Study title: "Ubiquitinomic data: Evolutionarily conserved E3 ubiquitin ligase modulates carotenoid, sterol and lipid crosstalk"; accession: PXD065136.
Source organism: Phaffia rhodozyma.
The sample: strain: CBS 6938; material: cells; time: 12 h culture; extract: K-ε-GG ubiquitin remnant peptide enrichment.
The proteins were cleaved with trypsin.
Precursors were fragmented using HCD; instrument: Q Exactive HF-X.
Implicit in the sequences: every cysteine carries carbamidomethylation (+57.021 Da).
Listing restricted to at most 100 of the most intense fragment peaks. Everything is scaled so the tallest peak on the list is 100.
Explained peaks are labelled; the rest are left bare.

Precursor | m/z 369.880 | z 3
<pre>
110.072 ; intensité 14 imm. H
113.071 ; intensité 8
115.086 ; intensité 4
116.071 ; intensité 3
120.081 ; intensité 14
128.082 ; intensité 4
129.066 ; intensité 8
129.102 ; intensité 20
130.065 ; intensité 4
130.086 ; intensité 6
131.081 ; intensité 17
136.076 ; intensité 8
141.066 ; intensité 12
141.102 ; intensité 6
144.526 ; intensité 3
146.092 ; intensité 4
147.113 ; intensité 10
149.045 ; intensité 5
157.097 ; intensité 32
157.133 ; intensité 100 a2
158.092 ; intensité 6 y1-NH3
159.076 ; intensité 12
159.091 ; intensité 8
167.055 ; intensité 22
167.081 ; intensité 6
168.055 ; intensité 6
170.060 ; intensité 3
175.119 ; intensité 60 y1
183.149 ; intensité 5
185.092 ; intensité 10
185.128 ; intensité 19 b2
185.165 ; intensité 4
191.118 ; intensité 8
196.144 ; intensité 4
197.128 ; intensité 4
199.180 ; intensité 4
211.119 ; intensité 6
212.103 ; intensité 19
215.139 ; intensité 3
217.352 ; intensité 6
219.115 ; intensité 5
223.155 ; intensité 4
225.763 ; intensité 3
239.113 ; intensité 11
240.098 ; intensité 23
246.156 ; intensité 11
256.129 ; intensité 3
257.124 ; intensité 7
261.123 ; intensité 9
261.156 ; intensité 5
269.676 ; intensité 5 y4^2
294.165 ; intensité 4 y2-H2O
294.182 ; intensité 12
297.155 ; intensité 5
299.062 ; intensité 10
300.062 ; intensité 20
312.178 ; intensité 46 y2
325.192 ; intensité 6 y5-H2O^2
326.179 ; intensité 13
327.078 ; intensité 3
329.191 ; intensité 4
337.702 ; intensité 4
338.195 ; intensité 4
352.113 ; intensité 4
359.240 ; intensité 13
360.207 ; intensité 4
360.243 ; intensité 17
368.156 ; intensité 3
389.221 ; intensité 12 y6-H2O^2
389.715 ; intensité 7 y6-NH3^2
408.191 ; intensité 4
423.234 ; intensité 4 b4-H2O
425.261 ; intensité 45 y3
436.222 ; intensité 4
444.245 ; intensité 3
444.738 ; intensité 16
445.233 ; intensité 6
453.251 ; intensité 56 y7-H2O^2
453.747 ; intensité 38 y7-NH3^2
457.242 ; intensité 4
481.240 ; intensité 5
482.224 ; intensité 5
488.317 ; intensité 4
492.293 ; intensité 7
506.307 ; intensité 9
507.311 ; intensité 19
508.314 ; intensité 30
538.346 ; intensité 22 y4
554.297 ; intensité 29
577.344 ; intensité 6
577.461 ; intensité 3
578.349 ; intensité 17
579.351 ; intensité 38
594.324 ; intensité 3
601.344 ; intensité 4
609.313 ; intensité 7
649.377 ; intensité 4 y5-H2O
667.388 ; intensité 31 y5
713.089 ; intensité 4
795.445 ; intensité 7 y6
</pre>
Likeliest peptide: AIQQEIIHR
Est. probability: 99%
PTMs: none | Molecular formula: C48H82N16O14 | Theoretical neutral mass: 1106.6196 Da | Explained intensity: 40% | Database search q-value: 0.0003 | Protein's organism: Phaffia rhodozyma | Measured neutral mass: 1106.618 Da